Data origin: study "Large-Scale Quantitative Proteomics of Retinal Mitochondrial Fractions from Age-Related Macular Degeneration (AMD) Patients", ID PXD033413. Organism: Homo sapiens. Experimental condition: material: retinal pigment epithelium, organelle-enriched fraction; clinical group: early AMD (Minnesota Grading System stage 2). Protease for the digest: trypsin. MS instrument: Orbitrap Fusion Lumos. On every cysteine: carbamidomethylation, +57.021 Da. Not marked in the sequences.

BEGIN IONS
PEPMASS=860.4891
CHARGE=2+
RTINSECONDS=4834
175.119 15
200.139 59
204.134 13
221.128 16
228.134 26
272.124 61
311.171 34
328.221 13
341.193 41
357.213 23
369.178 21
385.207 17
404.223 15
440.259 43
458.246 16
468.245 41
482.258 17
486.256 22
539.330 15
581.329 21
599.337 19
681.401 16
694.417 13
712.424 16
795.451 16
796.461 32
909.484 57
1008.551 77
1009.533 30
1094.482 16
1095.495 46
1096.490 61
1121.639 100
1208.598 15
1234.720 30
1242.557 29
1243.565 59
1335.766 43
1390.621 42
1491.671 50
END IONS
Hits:
1. VGDITILVNNAAVVHGK, 99%
Modified residues: none | Monoisotopic mass: 1718.9679 Da | Error: -2.5 ppm | Backbone bonds with an ion: 12 of 16 | Protein's organism: Homo sapiens
Labelled peaks: 204.134 y2 +GK; 341.193 y3 +H; 440.259 y4 +V; 539.330 y5 +V; 681.401 y7 +AA; 795.451 y8 +N; 909.484 y9 +N; 1008.551 y10 +V; 1121.639 y11 +L; 1234.720 y12 +I; 1335.766 y13 +T; 272.124 b3 +VGD; 385.207 b4 +I; 486.256 b5 +T; 599.337 b6 +I; 712.424 b7 +L; 468.245 b5-H2O; 581.329 b6-H2O; 694.417 b7-H2O; 357.213 a4; 328.221 internal ITI